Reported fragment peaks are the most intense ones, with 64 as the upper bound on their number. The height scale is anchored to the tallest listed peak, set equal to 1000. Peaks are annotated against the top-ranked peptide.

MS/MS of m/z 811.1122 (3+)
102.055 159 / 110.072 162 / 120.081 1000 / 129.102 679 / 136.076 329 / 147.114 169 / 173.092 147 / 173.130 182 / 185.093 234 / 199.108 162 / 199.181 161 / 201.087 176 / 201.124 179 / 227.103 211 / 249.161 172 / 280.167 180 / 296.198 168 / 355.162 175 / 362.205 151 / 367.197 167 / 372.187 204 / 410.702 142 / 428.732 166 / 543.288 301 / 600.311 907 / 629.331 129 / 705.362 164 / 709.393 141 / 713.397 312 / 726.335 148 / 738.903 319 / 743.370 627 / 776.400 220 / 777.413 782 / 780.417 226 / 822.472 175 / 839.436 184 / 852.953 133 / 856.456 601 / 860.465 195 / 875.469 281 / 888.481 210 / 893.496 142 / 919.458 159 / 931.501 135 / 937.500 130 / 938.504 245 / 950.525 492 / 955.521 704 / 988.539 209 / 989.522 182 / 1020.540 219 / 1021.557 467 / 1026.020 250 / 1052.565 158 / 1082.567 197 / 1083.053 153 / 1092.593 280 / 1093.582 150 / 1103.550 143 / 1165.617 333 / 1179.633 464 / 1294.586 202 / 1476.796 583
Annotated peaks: 147.114 = y1 +K, 780.417 = y6, 893.496 = y7 +I, 950.525 = y8 +G, 1021.557 = y9 +A, 1092.593 = y10 +A, 1179.633 = y11 +S, 1476.796 = y14 +PSI, 738.903 = y14^2+, 629.331 = b6, 743.370 = b7 +N, 372.187 = b7^2+, 856.456 = b8 +L, 428.732 = b8^2+, 955.521 = b9 +V, 1052.565 = b10 +P, 129.102 = y1-18, 726.335 = b7-17, 839.436 = b8-17, 937.500 = b9-18, 938.504 = b9-17, 102.055 = imm E, 136.076 = imm Y
Interpretation: NGKTDLNLVPSISAAGIEEVYLK
Chance of being right: 0.99
Molecular formula: C108H179N27O36; Calculated mass: 2430.3006 Da; Bond coverage: 12 of 22; Organism: Methanococcus maripaludis; Residues the ladder does not order: N1-L6, S11-I12, E18-L22
Another precursor seems to contribute: KFDTNVAVNNVSFSVNKGEIFAFLGPNGAGK (4+, m/z 811.18): 543.288 = y6, 600.311 = y7, 705.362 = b6, 713.397 = y8, 776.400 = b7, 860.465 = y9, 875.469 = b8, 931.501 = y10, 1103.550 = b10

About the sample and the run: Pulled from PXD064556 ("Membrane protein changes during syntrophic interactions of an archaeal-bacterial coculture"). Species in the dataset: Nitratidesulfovibrio vulgaris str. Hildenborough and Methanococcus maripaludis S2. Sample conditions: treatment: monoculture; material: whole cells; medium: CCMA medium, anaerobic, 37 °C; time: stationary phase. Proteins were cut into peptides with trypsin. Instrument used: Orbitrap Exploris 480. Fragmentation used: HCD.